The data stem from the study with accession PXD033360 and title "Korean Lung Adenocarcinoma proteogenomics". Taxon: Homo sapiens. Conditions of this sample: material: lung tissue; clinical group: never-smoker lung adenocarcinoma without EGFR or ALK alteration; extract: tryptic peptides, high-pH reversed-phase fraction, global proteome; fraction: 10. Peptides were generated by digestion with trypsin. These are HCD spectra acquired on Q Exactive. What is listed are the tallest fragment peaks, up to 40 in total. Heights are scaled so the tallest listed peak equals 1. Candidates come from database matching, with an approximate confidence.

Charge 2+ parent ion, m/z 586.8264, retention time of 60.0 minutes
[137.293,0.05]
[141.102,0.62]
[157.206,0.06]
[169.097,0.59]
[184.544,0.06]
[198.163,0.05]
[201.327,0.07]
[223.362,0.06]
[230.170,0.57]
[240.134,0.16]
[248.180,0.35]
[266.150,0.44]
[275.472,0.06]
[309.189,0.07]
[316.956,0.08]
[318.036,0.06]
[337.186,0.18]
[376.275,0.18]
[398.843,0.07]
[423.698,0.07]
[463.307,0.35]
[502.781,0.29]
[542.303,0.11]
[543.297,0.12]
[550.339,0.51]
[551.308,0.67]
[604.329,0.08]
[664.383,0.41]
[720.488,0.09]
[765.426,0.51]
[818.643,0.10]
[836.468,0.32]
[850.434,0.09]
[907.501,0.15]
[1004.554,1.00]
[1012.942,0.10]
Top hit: APPAATNSSK[TMT6plex]
How sure: 99%
Close rivals: none
Modified residues: a TMT 6/10/11-plex tag on K10; Error: -1.5 ppm; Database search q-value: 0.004; Source protein: Nucleolar transcription factor 1 (UBTF, P17480); Residues: 550-559; Taxon: Homo sapiens; Observed mass: 1171.638 Da; Order not fixed by the main ion series: none
Marked peaks: 376.275 y1, 463.307 y2, 550.339 y3, 664.383 y4, 765.426 y5, 836.468 y6, 907.501 y7, 1004.554 y8, 502.781 y8^2+, 551.308 y9^2+, 169.097 b2, 266.150 b3, 337.186 b4, 542.303 y9-H2O^2+, 141.102 a2, 309.189 a4, 240.134 internal PAA, 230.170 whole tag